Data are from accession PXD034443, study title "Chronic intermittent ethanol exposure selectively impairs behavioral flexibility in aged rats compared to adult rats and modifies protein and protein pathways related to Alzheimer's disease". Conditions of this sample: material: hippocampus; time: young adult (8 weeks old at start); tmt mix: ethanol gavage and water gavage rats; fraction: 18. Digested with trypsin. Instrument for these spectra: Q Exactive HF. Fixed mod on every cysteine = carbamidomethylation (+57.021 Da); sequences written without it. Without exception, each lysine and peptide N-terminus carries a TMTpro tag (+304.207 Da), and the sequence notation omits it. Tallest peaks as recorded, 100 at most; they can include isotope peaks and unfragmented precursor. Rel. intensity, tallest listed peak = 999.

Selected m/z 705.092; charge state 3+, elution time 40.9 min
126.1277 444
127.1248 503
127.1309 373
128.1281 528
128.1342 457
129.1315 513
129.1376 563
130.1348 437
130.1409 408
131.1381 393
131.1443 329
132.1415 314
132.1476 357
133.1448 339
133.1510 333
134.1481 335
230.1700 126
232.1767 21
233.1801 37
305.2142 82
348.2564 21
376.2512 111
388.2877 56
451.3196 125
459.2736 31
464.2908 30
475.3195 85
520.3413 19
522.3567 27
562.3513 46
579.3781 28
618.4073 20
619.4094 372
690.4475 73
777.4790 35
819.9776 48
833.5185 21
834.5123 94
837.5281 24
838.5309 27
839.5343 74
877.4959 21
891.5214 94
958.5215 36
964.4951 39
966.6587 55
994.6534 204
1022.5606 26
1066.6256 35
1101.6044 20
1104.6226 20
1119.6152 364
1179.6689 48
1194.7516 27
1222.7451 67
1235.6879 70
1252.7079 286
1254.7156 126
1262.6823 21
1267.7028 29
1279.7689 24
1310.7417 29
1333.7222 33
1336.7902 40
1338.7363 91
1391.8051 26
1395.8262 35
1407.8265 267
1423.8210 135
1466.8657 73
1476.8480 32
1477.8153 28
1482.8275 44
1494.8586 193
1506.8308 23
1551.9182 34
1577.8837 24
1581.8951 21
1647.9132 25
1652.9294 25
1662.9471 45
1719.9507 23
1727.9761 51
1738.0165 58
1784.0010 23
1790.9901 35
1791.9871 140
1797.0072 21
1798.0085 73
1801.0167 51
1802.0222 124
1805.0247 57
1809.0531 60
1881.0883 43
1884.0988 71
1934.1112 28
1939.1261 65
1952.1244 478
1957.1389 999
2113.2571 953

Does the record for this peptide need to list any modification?
Modifications to report: none.

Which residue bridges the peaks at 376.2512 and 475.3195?
Gap: 99.0683 | Match: valine (V) | Residue mass: 99.0684

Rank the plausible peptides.
AVSKPMGGSAPAK
Conf.: 99%

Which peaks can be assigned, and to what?
451.3196 (y1), 522.3567 (y2), 619.4094 (y3), 690.4475 (y4), 777.4790 (y5), 891.5214 (y7), 1022.5606 (y8), 1119.6152 (y9), 1551.9182 (y10), 819.9776 (y11^2+), 1738.0165 (y12), 376.2512 (b1), 475.3195 (b2), 562.3513 (b3), 994.6534 (b4), 1222.7451 (b6), 1279.7689 (b7), 1336.7902 (b8), 1423.8210 (b9), 1494.8586 (b10), 1662.9471 (b12), 1101.6044 (y9-H2O), 1476.8480 (b10-H2O), 348.2564 (a1), 966.6587 (a4), 1194.7516 (a6), 1395.8262 (a9), 1466.8657 (a10), 2113.2571 (parent), 305.2142 (whole tag), 126.1277 (reporter), 127.1248 (reporter), 127.1309 (reporter), 128.1281 (reporter), 128.1342 (reporter), 129.1315 (reporter), 129.1376 (reporter), 130.1348 (reporter), 130.1409 (reporter), 131.1381 (reporter), 131.1443 (reporter), 132.1415 (reporter), 132.1476 (reporter), 133.1448 (reporter), 133.1510 (reporter), 134.1481 (reporter)